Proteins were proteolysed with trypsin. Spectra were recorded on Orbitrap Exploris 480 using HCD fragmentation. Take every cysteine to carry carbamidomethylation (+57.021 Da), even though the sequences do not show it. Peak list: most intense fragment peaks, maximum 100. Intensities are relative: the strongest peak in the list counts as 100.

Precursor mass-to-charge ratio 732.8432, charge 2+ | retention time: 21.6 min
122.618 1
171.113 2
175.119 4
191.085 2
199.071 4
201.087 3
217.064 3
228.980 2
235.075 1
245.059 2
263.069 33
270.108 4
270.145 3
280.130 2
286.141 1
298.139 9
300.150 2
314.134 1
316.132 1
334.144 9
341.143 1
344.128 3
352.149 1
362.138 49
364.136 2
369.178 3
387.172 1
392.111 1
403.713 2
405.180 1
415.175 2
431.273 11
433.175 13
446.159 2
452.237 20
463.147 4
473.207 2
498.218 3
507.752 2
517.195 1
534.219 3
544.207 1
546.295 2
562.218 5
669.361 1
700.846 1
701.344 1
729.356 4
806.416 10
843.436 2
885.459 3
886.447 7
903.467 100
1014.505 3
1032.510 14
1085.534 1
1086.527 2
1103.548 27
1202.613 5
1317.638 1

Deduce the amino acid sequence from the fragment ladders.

The precursor, m/z 732.8432 with charge state 2+, has neutral mass 1463.672 Da.

y ladder, starting at 19.018 for water plus a proton, read from the C-terminus:
y1 175.119: +156.101 = R
y3 431.273: +256.154 = a gap that may be K + Q (this step gives no order)
y4 546.295: +115.022 = D
y6 806.416: +260.121 = a gap that may be L/I + M(+15.99), or P + Y (this step gives no order)
y7 903.467: +97.051 = P
y8 1032.510: +129.043 = E
y9 1103.548: +71.038 = A
y10 1202.613: +99.065 = V
y11 1317.638: +115.025 = D
Interval from the last y ion to the full peptide (MH+): 147.04 = M(+15.99)

b ions, from the N-terminus, starting at a proton (1.007):
b2 263.069: +262.062 = a gap that may be D + M(+15.99), or M + M (this step gives no order)
b3 362.138: +99.069 = V
b4 433.175: +71.037 = A
b5 562.218: +129.043 = E

So far the sequence reads M[+15.9949]DVAEP{260.121}D{256.154}R, with masses in place of the unread parts.

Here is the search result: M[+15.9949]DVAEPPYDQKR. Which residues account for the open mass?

- PY: calculated 260.116, observed 260.121
- QK: calculated 256.154, observed 256.154
The whole peptide comes to 1463.671 Da, against 1463.672 measured.

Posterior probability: 0.99
Annotation: VA internal (171.113), y1 (175.119), b2-64 (199.071), AE internal (201.087), a2 (235.075), b2-18 (245.059), b2 (263.069), DVA internal (286.141), b3-64 (298.139), a3 (334.144), b3-18 (344.128), b3 (362.138), b4-64 (369.178), y6^2 (403.713), a4 (405.180), y3 (431.273), b4 (433.175), y7^2 (452.237), b5-64 (498.218), y8-18^2 (507.752), a5 (534.219), b5-18 (544.207), y4 (546.295), b5 (562.218), parent-64^2 (700.846), parent-64^2 13C (701.344), PPYDQK internal (729.356), y6 (806.416), y7-18 (885.459), y7-17 (886.447), y7 (903.467), y8-18 (1014.505), y8 (1032.510), y9-18 (1085.534), y9-17 (1086.527), y9 (1103.548), y10 (1202.613), y11 (1317.638)